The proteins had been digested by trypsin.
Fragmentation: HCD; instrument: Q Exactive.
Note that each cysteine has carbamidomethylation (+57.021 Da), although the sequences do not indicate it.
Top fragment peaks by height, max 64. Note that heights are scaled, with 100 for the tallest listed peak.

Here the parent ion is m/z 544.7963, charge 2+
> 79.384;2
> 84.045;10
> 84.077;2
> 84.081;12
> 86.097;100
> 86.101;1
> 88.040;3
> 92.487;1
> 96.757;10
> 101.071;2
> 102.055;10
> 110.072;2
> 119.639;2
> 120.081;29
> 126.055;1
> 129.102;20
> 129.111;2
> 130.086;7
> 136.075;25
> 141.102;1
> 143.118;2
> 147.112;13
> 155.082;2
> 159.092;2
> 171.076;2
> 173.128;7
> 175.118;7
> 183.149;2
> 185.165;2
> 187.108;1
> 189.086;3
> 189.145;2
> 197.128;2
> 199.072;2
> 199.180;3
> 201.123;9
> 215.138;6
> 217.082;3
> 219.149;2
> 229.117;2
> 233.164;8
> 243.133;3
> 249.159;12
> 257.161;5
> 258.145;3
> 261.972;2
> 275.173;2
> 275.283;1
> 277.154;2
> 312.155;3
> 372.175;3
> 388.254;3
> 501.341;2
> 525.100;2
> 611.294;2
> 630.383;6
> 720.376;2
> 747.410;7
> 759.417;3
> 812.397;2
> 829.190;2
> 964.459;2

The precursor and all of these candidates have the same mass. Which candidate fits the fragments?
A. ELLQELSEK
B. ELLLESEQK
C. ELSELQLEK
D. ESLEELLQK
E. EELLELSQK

D
For the b and y ions, the match counts are 2 for A, 3 for B, 4 for C, 7 for D and 3 for E.

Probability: 99%
Peak identities:
86.097 → imm(L/I)
129.102 → y1-H2O
147.112 → y1
84.081 → imm(K-NH3)
102.055 → a1
84.045 → imm(E-H2O)
201.123 → int. SL
173.128 → int. SL-CO
130.086 → y1-NH3
630.383 → y5
215.138 → int. LE-CO
257.161 → y2-H2O
189.086 → a2
759.417 → y6
243.133 → int. LE
217.082 → b2
312.155 → b3-H2O
388.254 → y3
258.145 → y2-NH3
372.175 → int. LEE
101.071 → imm(Q)
199.072 → b2-H2O
501.341 → y4
275.173 → y2